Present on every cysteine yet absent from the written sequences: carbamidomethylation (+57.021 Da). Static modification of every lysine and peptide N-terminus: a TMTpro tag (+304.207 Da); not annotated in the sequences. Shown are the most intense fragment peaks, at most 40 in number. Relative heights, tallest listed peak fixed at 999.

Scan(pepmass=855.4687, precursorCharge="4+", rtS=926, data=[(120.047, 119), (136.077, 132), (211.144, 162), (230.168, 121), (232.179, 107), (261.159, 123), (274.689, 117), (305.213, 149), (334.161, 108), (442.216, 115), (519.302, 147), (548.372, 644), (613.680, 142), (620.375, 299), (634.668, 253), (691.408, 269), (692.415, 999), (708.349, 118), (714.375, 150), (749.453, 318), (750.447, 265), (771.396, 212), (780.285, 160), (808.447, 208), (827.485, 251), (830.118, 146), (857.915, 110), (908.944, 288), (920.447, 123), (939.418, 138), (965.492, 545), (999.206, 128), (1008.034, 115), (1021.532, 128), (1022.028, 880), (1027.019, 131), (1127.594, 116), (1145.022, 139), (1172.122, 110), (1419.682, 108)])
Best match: VVSMDENFHPLNELIPLVYIQDPK
Reliability: 0.60
Ions assigned: 136.077 imm Y; 274.689 y2(2+); 305.213 intact tag; 548.372 y2; 908.944 b13(2+); 965.492 b6; 1022.028 b15(2+)

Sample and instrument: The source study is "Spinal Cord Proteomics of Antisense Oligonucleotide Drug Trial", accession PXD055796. Material from Homo sapiens was analysed. Sample conditions: run type: fraction series; material: spinal cord tissue; extract: high-pH reversed-phase peptide fraction; fraction: 25. Enzyme: trypsin. MS/MS on Orbitrap Astral, fragmentation by HCD.